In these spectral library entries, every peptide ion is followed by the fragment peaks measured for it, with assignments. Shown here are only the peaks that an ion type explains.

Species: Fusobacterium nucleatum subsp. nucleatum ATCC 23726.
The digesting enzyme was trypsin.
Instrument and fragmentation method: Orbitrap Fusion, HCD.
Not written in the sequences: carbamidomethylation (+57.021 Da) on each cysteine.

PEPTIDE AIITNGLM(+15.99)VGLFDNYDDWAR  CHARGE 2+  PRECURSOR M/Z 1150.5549
157.134 32 a2
171.113 11 internal-GL
175.119 31 y1
185.129 44 b2
187.144 18 internal-IT-CO
197.128 11 internal-IT-H2O
215.139 25 internal-IT
216.099 11 internal-TN
246.157 11 y2
273.121 10 internal-TNG
285.157 16 internal-NGL
298.213 14 b3
318.150 13 internal-GLM(+15.99)
381.251 12 b4-H2O
432.236 68 y3
547.263 41 y4
553.301 12 b6-NH3
662.289 12 y5
666.390 10 b7-NH3
922.369 10 y7-NH3
939.397 58 y7
1054.425 25 y8
1201.493 41 y9
1314.583 16 y10
1371.599 100 y11
1470.668 39 y12
1553.706 17 y13-CH4SO
1554.703 18 y13-CH4SO iso1
Confidence: 99%

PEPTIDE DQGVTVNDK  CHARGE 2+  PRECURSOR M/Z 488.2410
129.102 100 y1-H2O
130.086 25 y1-NH3
147.113 46 y1
216.098 7 a2
226.083 17 b2-H2O
227.067 27 b2-NH3
240.135 17 internal-GVT-H2O
244.093 54 b2
258.146 20 internal-GVT
262.141 27 y2
284.088 13 b3-NH3
301.115 27 b3
359.157 23 y3-NH3
376.184 64 y3
475.252 26 y4
576.300 55 y5
732.393 54 y7
Confidence: 99%

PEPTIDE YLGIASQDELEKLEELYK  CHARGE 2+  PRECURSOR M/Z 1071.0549
171.113 11 internal-LG
185.129 7 internal-IA
215.140 18 internal-EL-CO
242.151 17 internal-GIA
243.135 18 internal-EL
244.093 7 internal-QD
245.078 8 internal-DE
249.160 74 a2
277.155 62 b2
284.197 10 internal-LGI
310.177 37 y2
334.177 100 b3
355.235 10 internal-LGIA
358.162 16 internal-DEL
372.177 11 internal-ELE
419.266 25 a4
423.261 10 y3
447.261 9 b4
460.169 7 internal-SQDE
500.274 6 internal-ELEK
552.304 13 y4
681.347 12 y5
776.427 20 y6-H2O
794.431 20 y6
922.526 20 y7
1051.568 13 y8
1164.653 9 y9
1293.695 10 y10
1408.721 15 y11
1536.782 8 y12
1623.811 20 y13
1694.850 19 y14
Confidence: 99%

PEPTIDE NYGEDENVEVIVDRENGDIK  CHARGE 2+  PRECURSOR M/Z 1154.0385
187.072 10 internal-GE
229.118 12 internal-VE
244.093 12 internal-EN
245.077 14 internal-ED
250.119 100 a2
260.197 63 y2
261.088 14 b2-NH3
278.114 57 b2
302.098 12 internal-GED
335.135 21 b3
343.161 13 internal-ENV
359.120 18 internal-DEN
375.224 10 y3
432.246 11 y4
458.189 10 internal-DENV
465.164 13 internal-YGED
546.290 11 y5
579.205 14 b5
690.234 10 b6-H2O
708.249 17 b6
813.423 11 y7-H2O
831.433 53 y7
904.331 23 b8-NH3
946.460 37 y8
1015.495 19 y18^2+
1045.528 59 y9
1158.612 68 y10
1240.662 16 y11-NH3
1257.680 45 y11
1368.712 10 y12-H2O
1386.725 58 y12
1387.724 58 y12 iso1
1485.788 22 y13
1599.823 17 y14
Confidence: 99%

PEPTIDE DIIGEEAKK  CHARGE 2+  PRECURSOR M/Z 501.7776
102.055 4 imm. E
129.102 46 y1-H2O
130.086 10 y1-NH3
147.113 20 y1
201.124 100 a2
229.118 21 b2
257.198 3 y2-H2O
275.208 10 y2
316.115 9 internal-GEE
346.245 8 y3
387.152 10 internal-GEEA
387.722 4 y7^2+
429.199 4 internal-IGEE
475.288 5 y4
604.331 4 y5
643.342 3 y6-H2O
661.353 43 y6
774.437 31 y7
Confidence: 99%